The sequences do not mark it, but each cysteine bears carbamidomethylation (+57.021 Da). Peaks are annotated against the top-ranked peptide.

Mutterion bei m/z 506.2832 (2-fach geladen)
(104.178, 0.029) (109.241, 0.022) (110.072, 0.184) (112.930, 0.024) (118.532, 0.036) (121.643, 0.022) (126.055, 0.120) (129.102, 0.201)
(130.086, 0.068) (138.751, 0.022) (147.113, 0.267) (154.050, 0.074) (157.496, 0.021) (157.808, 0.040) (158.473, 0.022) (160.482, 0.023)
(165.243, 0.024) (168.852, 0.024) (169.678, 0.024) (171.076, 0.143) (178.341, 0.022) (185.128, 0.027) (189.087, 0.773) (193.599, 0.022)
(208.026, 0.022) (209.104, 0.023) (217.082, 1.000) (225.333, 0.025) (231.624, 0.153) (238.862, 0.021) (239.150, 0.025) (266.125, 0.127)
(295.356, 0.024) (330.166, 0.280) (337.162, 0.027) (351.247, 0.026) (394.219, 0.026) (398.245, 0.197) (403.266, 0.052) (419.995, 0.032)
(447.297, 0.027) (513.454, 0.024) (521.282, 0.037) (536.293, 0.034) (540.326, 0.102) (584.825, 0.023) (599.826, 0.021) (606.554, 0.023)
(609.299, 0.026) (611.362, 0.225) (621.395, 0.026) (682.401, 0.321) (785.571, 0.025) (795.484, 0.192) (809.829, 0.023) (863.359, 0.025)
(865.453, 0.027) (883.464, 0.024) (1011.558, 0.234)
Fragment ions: y1 at 147.113, y3 at 403.266, y4 at 540.326, y5 at 611.362, y6 at 682.401, y7 at 795.484, y7^2 at 398.245, b2 at 217.082, b3 at 330.166, b6 at 609.299, b8 at 865.453, y1-18 at 129.102, y1-17 at 130.086, a2 at 189.087, precursor at 1011.558, internal LA at 185.128, internal AH at 209.104, internal HQ at 266.125, internal AHQ at 337.162, internal HQK at 394.219, imm(H) at 110.072
Hits:
#1 SELAAHQKK (99%)
Mass error: +0.9 ppm
From protein: Proteasome subunit alpha type-1 (Psma1, Q9R1P4)

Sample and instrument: This one is from Mus musculus. For digestion, trypsin was used. MS used: Q Exactive HF. Charge deconvolution was applied to those fragments whose charge was readable.